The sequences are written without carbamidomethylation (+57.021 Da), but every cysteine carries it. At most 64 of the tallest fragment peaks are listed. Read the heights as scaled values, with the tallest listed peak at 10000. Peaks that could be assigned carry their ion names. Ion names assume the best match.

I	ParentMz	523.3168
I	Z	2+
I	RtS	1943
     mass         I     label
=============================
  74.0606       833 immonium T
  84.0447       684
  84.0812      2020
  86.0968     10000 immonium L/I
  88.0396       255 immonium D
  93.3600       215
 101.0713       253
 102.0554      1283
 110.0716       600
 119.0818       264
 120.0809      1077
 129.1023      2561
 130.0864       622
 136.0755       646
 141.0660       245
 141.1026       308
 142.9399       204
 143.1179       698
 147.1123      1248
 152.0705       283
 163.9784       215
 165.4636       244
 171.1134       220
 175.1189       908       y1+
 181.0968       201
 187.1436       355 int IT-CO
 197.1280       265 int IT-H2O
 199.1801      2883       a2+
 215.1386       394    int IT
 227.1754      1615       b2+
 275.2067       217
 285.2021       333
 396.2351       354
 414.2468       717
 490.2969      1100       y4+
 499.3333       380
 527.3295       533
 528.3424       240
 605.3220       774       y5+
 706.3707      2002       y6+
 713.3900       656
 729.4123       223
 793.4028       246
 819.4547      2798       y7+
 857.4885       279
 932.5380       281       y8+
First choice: LLITDTTLR (confident)
Mods: none
Elemental formula: C46H84N12O15
Theoretical neutral mass: 1044.6179 Da
Share of listed intensity explained: 57%
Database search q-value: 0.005

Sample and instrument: Species listed for the study: Anaerostipes caccae and Pseudoramibacter alactolyticus. The sample: material: cells; time: mid-exponential phase. The proteins underwent trypsin digestion. The spectra come from Q Exactive, and fragmentation was by HCD.